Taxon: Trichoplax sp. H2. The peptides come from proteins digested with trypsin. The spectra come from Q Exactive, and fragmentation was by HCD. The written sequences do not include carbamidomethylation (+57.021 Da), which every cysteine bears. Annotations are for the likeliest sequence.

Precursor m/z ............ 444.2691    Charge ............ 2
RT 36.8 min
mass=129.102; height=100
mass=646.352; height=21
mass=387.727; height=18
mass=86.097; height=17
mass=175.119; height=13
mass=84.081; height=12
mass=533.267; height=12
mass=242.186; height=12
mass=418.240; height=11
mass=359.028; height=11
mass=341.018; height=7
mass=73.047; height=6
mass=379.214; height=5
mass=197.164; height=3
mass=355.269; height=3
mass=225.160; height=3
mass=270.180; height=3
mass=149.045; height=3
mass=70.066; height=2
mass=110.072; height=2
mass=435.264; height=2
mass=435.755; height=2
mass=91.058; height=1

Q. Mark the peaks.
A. 175.119 -> y1, 418.240 -> y3, 533.267 -> y4, 646.352 -> y5, 387.727 -> y6++, 242.186 -> b2, 355.269 -> b3, 379.214 -> y6-NH3++, 225.160 -> b2-NH3, 435.264 -> parent-H2O++, 435.755 -> parent-NH3++, 84.081 -> immonium K-NH3, 86.097 -> immonium L/I

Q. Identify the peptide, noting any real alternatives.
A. LKIDKDR
Estimated probability: 0.90
Other contenders: LKLDRDK (0.10)
The fragments do not clearly separate these candidates.

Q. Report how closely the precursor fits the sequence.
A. Computed m/z 444.2691, giving 0.0 ppm error.